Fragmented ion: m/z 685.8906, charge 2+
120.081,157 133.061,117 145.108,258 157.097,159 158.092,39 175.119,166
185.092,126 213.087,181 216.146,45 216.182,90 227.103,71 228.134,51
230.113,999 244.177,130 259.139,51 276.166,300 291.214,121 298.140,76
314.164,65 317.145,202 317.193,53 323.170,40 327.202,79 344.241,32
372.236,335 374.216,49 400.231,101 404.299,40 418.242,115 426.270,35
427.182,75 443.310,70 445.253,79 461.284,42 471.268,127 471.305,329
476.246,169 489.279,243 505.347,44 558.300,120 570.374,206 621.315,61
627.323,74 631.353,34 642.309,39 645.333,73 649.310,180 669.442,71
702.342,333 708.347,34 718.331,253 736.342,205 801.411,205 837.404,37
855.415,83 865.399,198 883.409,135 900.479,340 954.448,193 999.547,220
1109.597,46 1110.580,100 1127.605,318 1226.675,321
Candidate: (itraq4)-VQVVVPEAETR [0.99]
Molecular formula: C57[13C]3H103N16[15N]O19
Monoisotopic mass: 1369.7687 Da
Mass error: -1.5 ppm
Explained intensity: 44%
Organism: Mus musculus
Residues whose order the peaks leave open: P6-E7, A8-E9
Fragment ions: 175.119: y1, 276.166: y2, 476.246: y4, 702.342: y6, 801.411: y7, 900.479: y8, 999.547: y9, 1127.605: y10, 244.177: b1, 372.236: b2, 471.305: b3, 570.374: b4, 669.442: b5, 158.092: y1-NH3, 259.139: y2-NH3, 1109.597: y10-H2O, 1110.580: y10-NH3, 216.182: a1, 344.241: a2, 443.310: a3, 298.140: int(PEA), 327.202: int(QVV), 426.270: int(QVVV), 427.182: int(PEAE), 145.108: cleaved tag

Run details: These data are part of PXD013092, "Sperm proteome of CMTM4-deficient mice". The origin of the sample is Mus musculus. The sample: material: sperm; itraq mix: Cmtm4 knockout and wild type. The protein sample was treated with trypsin for digestion. Data acquired on Q Exactive.